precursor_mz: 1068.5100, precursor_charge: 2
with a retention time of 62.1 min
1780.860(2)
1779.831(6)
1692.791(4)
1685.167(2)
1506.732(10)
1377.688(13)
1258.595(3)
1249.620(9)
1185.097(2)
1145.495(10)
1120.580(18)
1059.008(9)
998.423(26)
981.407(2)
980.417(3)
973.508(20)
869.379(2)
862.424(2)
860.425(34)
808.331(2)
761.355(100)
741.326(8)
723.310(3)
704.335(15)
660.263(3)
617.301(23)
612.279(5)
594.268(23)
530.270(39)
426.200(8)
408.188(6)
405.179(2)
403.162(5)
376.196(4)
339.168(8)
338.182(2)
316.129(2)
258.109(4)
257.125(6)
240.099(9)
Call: QQVSWEQEFLVGSSPGGSGR picked at isotope +1 (85%)
Formula: C92H139N27O32 | Theoretical neutral mass: 2134.0079 Da | Matched intensity: 89% | Protein: Spindlin interactor and repressor of chromatin-binding protein (SPINDOC, Q9BUA3) | Location: 69-88 | Observed mass: 2135.005 Da (M+1 peak) | Order not fixed by the main ion series: P15-G16, G17-R20
Marked peaks: y4 at 376.196; y6 at 530.270; y7 at 617.301; y8 at 704.335; y9 at 761.355; y10 at 860.425; y11 at 973.508; y12 at 1120.580; y13 at 1249.620; y14 at 1377.688; y15 at 1506.732; y16 at 1692.791; y17 at 1779.831; b2 at 257.125; b2-NH3 at 240.099; b3-H2O at 338.182; b3-NH3 at 339.168; b4-NH3 at 426.200; b5-NH3 at 612.279; b6-NH3 at 741.326; b7-NH3 at 869.379; b8-NH3 at 998.423; b9-NH3 at 1145.495; precursor-H2O++ at 1059.008; internal EQ at 258.109; internal WE at 316.129; internal SWE at 403.162; internal QEF at 405.179

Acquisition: Origin (species): Homo sapiens. Cleavage enzyme: trypsin. Ion dissociation was performed by HCD.